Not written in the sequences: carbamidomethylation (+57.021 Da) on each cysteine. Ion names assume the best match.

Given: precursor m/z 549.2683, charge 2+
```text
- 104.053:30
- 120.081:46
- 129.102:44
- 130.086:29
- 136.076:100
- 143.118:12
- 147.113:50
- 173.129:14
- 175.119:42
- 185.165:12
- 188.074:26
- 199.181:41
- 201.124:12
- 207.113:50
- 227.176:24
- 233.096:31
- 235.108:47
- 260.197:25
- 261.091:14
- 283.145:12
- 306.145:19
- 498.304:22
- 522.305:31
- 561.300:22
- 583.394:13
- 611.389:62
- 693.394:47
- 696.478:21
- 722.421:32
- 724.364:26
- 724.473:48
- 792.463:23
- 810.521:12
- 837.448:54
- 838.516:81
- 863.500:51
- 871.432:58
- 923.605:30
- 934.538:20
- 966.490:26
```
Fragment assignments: 175.119 -> y1 +R, 522.305 -> y4 +SIF, 722.421 -> y6 +SI, 837.448 -> y7 +D, 966.490 -> y8 +E, 261.091 -> b2 +ME, 233.096 -> a2, 104.053 -> imm(M), 120.081 -> imm(F)
Shortlist: {"MEDSISIFR": 0.99}
Calculated mass: 1096.5223 Da; Precursor error: -0.2 ppm; Explained intensity: 22%; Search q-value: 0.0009; Species: Fusobacterium nucleatum; Neutral mass: 1096.522 Da

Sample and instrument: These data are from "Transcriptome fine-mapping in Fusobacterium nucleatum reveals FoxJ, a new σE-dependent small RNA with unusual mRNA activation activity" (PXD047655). Origin (species): Fusobacterium nucleatum subsp. nucleatum ATCC 23726. Conditions of this sample: strain: ATCC 23726; material: cells; genome: NZ_CP028109.1. Digestion of the proteins employed trypsin. Note that the data were acquired on Orbitrap Fusion with HCD fragmentation.